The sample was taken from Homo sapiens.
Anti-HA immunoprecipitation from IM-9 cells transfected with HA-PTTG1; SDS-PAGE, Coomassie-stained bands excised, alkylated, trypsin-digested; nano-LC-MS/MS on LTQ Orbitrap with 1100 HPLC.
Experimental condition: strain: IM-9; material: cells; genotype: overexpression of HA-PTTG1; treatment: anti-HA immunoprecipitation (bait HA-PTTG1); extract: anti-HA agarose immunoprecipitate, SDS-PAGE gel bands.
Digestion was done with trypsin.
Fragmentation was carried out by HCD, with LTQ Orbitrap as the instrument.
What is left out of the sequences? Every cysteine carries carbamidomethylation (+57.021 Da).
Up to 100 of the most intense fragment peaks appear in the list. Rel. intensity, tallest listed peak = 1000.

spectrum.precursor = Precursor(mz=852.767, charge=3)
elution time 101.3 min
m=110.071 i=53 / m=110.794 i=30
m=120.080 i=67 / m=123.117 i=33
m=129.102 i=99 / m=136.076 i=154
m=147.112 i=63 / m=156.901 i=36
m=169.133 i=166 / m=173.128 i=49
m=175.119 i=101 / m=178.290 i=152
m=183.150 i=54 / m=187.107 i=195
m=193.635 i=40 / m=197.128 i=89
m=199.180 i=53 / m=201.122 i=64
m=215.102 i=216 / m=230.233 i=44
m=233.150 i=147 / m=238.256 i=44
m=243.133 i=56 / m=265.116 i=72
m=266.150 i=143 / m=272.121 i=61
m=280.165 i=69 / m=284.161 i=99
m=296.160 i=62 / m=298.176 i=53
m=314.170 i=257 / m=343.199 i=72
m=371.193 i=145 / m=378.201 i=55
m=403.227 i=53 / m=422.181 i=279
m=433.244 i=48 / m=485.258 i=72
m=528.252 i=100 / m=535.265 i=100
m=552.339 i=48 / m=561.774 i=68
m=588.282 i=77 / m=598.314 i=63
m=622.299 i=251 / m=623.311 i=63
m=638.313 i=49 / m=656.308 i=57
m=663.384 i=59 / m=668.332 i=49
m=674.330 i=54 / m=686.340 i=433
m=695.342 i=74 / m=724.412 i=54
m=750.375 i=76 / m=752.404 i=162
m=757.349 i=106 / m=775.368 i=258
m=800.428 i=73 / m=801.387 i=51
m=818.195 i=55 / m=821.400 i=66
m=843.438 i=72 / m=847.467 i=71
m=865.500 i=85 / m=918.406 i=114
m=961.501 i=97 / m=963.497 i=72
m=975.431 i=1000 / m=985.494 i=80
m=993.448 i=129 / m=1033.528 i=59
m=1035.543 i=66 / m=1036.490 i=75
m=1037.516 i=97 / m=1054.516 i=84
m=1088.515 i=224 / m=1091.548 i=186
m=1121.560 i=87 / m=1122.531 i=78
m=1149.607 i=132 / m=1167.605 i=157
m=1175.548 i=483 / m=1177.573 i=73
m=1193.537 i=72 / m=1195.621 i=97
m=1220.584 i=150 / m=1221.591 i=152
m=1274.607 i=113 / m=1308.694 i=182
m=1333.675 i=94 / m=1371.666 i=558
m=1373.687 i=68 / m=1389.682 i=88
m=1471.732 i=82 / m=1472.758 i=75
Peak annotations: no assignments
Call: no reliable match